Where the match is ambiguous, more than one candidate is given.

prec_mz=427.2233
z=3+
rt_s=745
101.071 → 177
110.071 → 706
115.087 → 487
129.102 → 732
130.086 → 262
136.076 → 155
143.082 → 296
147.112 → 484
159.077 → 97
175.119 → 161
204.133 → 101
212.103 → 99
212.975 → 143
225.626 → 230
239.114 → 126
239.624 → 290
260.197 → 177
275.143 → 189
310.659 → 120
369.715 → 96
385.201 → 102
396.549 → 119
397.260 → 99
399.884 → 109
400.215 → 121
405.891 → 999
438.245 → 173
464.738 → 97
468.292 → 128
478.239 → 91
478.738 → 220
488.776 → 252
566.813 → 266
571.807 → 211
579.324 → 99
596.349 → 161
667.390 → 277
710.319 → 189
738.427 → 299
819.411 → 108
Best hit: M[+15.9949]GVTHAAQAHLK
Match confidence: firm, 99%
PTMs: oxidation on M1 | Calculated mass: 1278.6503 Da | Precursor error: -1.7 ppm | Share of listed intensity explained: 60% | Bond coverage: 10 of 11 | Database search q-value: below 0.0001 | Species: Bos taurus
Ions assigned:
* 147.11 = y1
* 260.20 = y2
* 397.26 = y3
* 468.29 = y4
* 596.35 = y5
* 667.39 = y6
* 738.43 = y7
* 369.72 = y7(2+)
* 438.25 = y8(2+)
* 488.78 = y9(2+)
* 566.81 = y11(2+)
* 129.10 = y1-H2O
* 130.09 = y1-NH3
* 579.32 = y5-NH3
* 478.24 = b5-CH4SO
* 819.41 = b9-CH4SO
* 405.89 = precursor-CH4SO(3+)
* 101.07 = Q immonium
* 110.07 = H immonium

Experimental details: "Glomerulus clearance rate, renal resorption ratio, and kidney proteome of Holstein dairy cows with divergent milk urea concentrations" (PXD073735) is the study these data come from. The sample was sourced from Bos taurus. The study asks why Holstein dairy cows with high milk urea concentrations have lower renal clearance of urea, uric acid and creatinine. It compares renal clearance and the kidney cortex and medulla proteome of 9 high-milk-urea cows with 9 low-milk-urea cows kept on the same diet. Sample conditions: strain: German Holstein; material: kidney cortex and medulla; medium: total mixed ration, 15% crude protein. Protease for the digest: trypsin. What were the spectra measured on? Q Exactive HF.